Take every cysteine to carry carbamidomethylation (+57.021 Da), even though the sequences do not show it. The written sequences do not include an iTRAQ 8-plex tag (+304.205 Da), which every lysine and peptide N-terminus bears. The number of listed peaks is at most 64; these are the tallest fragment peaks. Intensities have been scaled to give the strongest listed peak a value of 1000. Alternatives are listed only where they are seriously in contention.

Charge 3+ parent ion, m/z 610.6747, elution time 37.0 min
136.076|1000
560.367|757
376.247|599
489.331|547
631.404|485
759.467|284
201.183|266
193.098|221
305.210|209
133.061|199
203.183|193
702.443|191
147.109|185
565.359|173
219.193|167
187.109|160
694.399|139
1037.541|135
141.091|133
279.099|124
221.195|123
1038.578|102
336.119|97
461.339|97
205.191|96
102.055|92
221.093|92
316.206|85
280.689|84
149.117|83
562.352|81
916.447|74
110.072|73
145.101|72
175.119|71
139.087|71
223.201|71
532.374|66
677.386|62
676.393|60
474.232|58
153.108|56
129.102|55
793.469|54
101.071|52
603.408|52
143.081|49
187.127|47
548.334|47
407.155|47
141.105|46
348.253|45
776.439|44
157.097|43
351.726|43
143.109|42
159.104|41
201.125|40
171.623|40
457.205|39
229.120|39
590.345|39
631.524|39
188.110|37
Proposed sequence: ALAAAGYDVEKN - very high
PTMs: only the fixed ones | Elemental formula: C67[13C]14H132N20[15N]2O25 | Precursor mass error: -6.6 ppm | Bonds covered: 10 of 11 | Precursor neutral mass: 1829.002 Da | Termini: one end was not made by the enzyme
Peak assignments: 102.055 [immonium E] | 133.061 [y1] | 136.076 [immonium Y] | 143.081 [int. AA] | 193.098 [int. GY-CO] | 221.093 [int. GY] | 305.210 [intact tag] | 336.119 [int. GYD] | 348.253 [a1] | 376.247 [b1] | 407.155 [int. AGYD] | 461.339 [a2] | 489.331 [b2] | 532.374 [a3] | 548.334 [y2-NH3] | 560.367 [b3] | 565.359 [y2] | 603.408 [a4] | 631.404 [b4] | 676.393 [y3-H2O] | 694.399 [y3] | 702.443 [b5] | 759.467 [b6] | 776.439 [y4-NH3] | 793.469 [y4] | 1037.541 [b8]

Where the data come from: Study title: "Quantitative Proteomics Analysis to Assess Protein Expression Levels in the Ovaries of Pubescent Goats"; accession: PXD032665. Species of origin: Capra hircus. The sample: strain: Anhui white goat; material: ovary; itraq mix: prepubertal and pubertal ovaries. Peptides were produced with trypsin as the protease. Source instrument: Q Exactive HF.